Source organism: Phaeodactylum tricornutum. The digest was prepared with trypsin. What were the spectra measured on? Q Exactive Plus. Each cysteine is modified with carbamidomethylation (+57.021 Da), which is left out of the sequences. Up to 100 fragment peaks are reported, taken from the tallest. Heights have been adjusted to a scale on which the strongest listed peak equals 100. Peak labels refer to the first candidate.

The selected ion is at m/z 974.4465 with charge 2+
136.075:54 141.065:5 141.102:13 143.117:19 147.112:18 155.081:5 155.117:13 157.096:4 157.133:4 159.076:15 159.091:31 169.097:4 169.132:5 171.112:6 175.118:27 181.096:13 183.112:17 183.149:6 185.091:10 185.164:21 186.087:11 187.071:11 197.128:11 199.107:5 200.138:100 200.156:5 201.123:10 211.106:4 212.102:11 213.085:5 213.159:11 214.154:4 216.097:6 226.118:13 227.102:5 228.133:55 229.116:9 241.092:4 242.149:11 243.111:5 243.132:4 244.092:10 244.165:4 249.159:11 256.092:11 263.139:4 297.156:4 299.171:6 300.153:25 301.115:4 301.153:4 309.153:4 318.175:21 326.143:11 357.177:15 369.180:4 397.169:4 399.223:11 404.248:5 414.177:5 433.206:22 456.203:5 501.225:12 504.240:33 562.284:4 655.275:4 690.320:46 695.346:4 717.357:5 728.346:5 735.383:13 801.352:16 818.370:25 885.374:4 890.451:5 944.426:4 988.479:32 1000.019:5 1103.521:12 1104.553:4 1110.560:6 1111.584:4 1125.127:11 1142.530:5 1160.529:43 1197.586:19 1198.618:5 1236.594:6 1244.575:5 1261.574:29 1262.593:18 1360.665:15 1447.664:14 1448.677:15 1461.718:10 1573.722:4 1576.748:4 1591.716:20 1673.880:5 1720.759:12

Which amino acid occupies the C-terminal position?
The residue is lysine (K).

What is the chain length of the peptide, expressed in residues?
The peptide is 18 residues long.

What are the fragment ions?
{"y1": 147.112, "y3": 318.175, "y4": 433.206, "y5": 504.240, "y6": 690.320, "y7": 818.370, "y9": 988.479, "y10": 1103.521, "y11": 1160.529, "y12": 1261.574, "y13": 1447.664, "y15": 1591.716, "y16": 1720.759, "b2": 228.133, "b3": 357.177, "b5": 501.225, "y3-NH3": 301.153, "y7-NH3": 801.352, "y11-H2O": 1142.530, "y12-NH3": 1244.575, "y15-H2O": 1573.722, "b2-NH3": 211.106, "b4-NH3": 397.169, "a2": 200.138, "internal-TG-H2O": 141.065, "internal-GI-CO": 143.117, "internal-TG": 159.076, "internal-GI": 171.112, "internal-EG": 187.071, "internal-IQ-CO": 214.154, "internal-IQ": 242.149, "internal-IE": 243.132, "internal-ADG": 244.092, "internal-GIQ": 299.171, "internal-IEG": 300.153, "W immonium": 159.091, "y13 M+1": 1448.677}

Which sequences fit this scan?
NIEGSWTGDGIQWADGNK - 99%

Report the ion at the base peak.
That peak, m/z 200.138, is a2: the first 2 residues (NI), charge 1+, minus CO.

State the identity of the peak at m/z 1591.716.
m/z 1591.716 is identified as y15, representing the last 15 residues (GSWTGDGIQWADGNK), charge 1+.

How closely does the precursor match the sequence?
We calculate m/z 974.4452, so the error is +1.3 ppm.